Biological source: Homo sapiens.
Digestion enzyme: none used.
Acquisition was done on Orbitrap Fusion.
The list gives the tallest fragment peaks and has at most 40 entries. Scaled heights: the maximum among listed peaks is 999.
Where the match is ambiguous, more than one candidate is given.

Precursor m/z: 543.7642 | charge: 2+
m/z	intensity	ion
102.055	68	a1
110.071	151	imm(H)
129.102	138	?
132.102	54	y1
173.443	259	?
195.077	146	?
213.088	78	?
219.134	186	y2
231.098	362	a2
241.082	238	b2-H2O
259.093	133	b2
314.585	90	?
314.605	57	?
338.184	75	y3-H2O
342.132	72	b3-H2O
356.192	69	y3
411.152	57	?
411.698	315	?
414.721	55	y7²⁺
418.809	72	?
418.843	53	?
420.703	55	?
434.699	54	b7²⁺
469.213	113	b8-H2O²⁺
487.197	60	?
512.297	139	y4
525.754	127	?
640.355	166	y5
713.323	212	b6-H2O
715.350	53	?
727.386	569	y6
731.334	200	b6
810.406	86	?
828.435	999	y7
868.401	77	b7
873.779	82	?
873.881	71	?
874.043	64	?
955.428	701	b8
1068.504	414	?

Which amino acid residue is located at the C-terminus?
L/I = leucine or isoleucine.

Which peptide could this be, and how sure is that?
  EETSQRHSL (99%)

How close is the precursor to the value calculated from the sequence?
With a calculated m/z of 543.7624, the error comes to +3.4 ppm.

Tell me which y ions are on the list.
y1, y2, y3, y4, y5, y6 and y7.

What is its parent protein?
Homeodomain-interacting protein kinase 3 (HIPK3, Q9H422), residues 879 to 887.